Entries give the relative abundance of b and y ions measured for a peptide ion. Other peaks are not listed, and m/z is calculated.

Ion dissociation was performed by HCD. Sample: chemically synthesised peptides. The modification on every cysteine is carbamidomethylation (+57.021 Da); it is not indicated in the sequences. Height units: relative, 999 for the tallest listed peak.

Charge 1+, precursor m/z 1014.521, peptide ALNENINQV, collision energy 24
-----
246.145|31 y2
299.171|41 b3
360.188|133 y3
428.214|70 b4
473.272|58 y4
542.257|370 b5
587.315|162 y5
655.341|999 b6
716.357|75 y6
769.384|307 b7
830.400|157 y7
897.442|781 b8
-----

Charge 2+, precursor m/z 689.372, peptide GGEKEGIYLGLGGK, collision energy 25
-----
115.050|38 b2
147.113|102 y1
204.134|184 y2
244.093|80 b3
261.156|527 y3
372.188|261 b4
374.240|129 y4
431.261|531 y5
501.230|584 b5
502.756|21 b10(2+)
544.345|259 y6
558.252|114 b6
567.830|715 y11(2+)
587.809|15 b12(2+)
632.351|168 y12(2+)
660.862|94 y13(2+)
671.336|424 b7
707.409|749 y7
820.493|136 y8
834.399|154 b8
877.514|999 y9
947.483|196 b9
1004.505|103 b10
1006.557|883 y10
1117.589|211 b11
1134.652|80 y11
1174.610|88 b12
1231.632|64 b13
-----

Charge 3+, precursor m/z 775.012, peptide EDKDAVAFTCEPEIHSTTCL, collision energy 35
-----
132.102|516 y1
292.133|999 y2
365.174|66 b7(2+)
373.172|83 b3
393.180|153 y3
438.709|59 b8(2+)
488.199|391 b4
529.253|130 y9(2+)
559.236|559 b5
658.304|521 b6
682.295|146 b12(2+)
718.319|737 y6
729.341|661 b7
831.403|338 y7
876.410|270 b8
977.457|119 b9
1057.498|937 y9
1186.541|76 y10
1346.572|115 y11
-----

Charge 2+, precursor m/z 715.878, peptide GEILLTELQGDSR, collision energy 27
-----
175.119|18 y1
187.071|110 b2
262.151|194 y2
300.155|612 b3
377.178|32 y3
402.696|2 y7(2+)
413.239|411 b4
434.199|228 y4
453.220|15 y8(2+)
509.762|26 y9(2+)
526.324|137 b5
562.258|227 y5
566.304|49 y10(2+)
622.846|32 y11(2+)
627.371|58 b6
675.342|280 y6
756.414|53 b7
804.385|311 y7
869.498|33 b8
905.432|999 y8
997.556|12 b9
1018.516|579 y9
1054.578|4 b10
1131.600|216 y10
1169.605|5 b11
1244.684|21 y11
-----

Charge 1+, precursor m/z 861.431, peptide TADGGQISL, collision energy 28
-----
288.119|144 b3
332.218|122 y3
345.140|166 b4
402.162|160 b5
460.277|100 y4
530.221|999 b6
643.305|827 b7
730.337|286 b8
-----

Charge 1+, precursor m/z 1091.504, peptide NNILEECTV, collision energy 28
-----
219.134|50 y2
229.093|551 b2
342.177|999 b3
379.165|103 y3
455.261|279 b4
508.207|59 y4
584.304|251 b5
637.250|31 y5
713.346|172 b6
750.334|45 y6
863.418|31 y7
873.377|52 b7
-----

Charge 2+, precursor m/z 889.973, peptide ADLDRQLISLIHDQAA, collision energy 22
-----
289.151|49 y3
404.178|29 y4
541.237|486 y5
654.321|138 y6
682.886|162 y12(2+)
688.388|227 b12(2+)
745.902|316 b13(2+)
767.405|46 y7
796.941|451 y14(2+)
809.931|606 b14(2+)
812.426|72 b7
845.450|999 b15(2+)
854.437|283 y8
854.455|283 y15(2+)
925.510|260 b8
967.521|51 y9
1012.542|65 b9
1125.626|136 b10
1238.710|372 b11
1375.769|57 b12
-----

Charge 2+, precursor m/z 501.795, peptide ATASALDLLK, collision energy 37
-----
147.113|191 y1
173.092|999 b2
260.197|227 y2
301.200|9 y5(2+)
331.161|25 b4
373.281|246 y3
466.277|8 y9(2+)
488.308|218 y4
601.392|214 y5
672.429|239 y6
759.461|480 y7
830.498|377 y8
931.546|15 y9
-----

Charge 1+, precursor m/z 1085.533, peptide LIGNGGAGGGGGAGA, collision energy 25
-----
332.156|16 y5
389.178|28 y6
446.199|56 y7
455.261|13 b5
503.221|352 y8
512.283|16 b6
574.258|191 y9
583.320|140 b7
631.279|225 y10
640.341|79 b8
688.301|408 y11
697.363|99 b9
754.384|107 b10
802.344|141 y12
811.406|130 b11
859.365|999 y13
868.427|161 b12
939.464|550 b13
972.449|66 y14
996.486|195 b14
-----

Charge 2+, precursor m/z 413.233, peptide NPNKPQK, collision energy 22
-----
147.113|140 y1
212.103|77 b2
275.171|8 y2
307.685|65 y5(2+)
326.146|28 b3
356.211|999 y6(2+)
372.224|180 y3
454.241|22 b4
500.319|75 y4
614.362|133 y5
679.352|66 b6
711.415|87 y6
-----

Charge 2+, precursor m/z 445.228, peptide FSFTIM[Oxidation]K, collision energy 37
-----
147.113|139 y1
235.108|335 b2
294.148|999 y2
328.178|7 y5(2+)
407.232|234 y3
508.280|231 y4
655.348|112 y5
742.380|107 y6
-----

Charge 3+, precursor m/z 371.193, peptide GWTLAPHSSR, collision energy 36
-----
175.119|418 y1
243.625|643 y4(2+)
262.151|78 y2
292.151|555 y5(2+)
327.670|90 y6(2+)
349.183|667 y3
486.242|579 y4
583.295|999 y5
654.332|514 y6
767.416|37 y7
-----

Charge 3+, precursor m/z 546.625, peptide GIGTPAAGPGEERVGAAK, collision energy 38
-----
145.097|47 y3(2+)
147.113|699 y1
171.113|210 b2
218.150|254 y2
228.134|70 b3
301.193|99 y6(2+)
329.182|224 b4
346.208|91 y4
365.714|101 y7(2+)
507.272|854 y10(2+)
535.783|999 y11(2+)
571.302|975 y12(2+)
601.378|137 y6
606.820|500 y13(2+)
655.347|423 y14(2+)
675.344|130 b15(2+)
730.421|257 y7
916.485|280 y9
1013.537|748 y10
1070.559|862 y11
1141.596|413 y12
1212.633|265 y13
-----